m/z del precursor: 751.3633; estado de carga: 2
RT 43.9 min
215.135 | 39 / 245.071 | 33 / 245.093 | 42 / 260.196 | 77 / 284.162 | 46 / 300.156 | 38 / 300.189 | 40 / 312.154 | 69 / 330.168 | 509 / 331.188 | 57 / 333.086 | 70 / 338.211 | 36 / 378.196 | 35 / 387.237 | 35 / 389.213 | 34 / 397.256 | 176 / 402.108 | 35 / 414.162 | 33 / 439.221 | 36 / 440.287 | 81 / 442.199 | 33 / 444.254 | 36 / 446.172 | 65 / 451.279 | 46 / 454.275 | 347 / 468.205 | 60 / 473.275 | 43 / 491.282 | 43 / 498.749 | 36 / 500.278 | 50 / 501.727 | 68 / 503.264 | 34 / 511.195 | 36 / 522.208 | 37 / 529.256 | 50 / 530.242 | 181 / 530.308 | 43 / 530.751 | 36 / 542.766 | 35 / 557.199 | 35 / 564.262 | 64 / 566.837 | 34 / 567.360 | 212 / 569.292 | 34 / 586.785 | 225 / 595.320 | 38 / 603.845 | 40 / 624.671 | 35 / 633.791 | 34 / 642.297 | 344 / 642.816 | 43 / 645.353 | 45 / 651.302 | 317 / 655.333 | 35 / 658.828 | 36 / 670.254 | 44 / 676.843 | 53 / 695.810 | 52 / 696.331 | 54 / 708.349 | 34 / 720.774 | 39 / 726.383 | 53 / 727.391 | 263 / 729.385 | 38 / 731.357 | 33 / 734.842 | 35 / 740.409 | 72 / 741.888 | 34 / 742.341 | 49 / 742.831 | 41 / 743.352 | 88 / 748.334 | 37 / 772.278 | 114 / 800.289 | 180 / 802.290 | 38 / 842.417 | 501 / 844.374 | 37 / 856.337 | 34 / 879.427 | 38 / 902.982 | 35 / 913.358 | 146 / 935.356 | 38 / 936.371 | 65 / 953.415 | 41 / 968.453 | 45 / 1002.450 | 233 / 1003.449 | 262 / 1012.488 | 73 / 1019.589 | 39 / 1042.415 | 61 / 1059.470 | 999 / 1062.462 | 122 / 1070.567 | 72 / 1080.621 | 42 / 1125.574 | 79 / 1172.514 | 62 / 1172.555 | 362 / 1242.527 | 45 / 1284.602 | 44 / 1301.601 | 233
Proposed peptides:
1. SLELGC(+57.02)DC(+57.02)LGHIK: firm
Modified residues: carbamidomethylation on C6 and carbamidomethylation on C8; Chemical formula: C62H104N18O21S2; Mass error: +3.7 ppm; Cleavages seen: 10 of 12; Order not shown by the fragments: S1-L2, I12-K13
Peak labels:
260.196  y2
397.256  y3
454.275  y4
567.360  y5
727.391  y6
842.417  y7
1002.450  y8
501.727  y8²⁺
1059.470  y9
530.242  y9²⁺
1172.555  y10
586.785  y10²⁺
1301.601  y11
651.302  y11²⁺
330.168  b3
500.278  b5
935.356  b8
1242.527  b11
312.154  b3-H2O
642.297  b6-H2O
742.341  p-H2O²⁺
300.156  int(ELG)
333.086  int(GC(+57.02)D)
446.172  int(LGC(+57.02)D)
468.205  int(C(+57.02)LGH)
1003.449  y8+i

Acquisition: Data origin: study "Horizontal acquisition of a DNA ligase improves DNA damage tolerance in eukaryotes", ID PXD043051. The biological material was derived from Adineta vaga. Experimental condition: material: whole animal soluble protein extract. Proteolysis: trypsin. The peptides were measured on timsTOF Pro.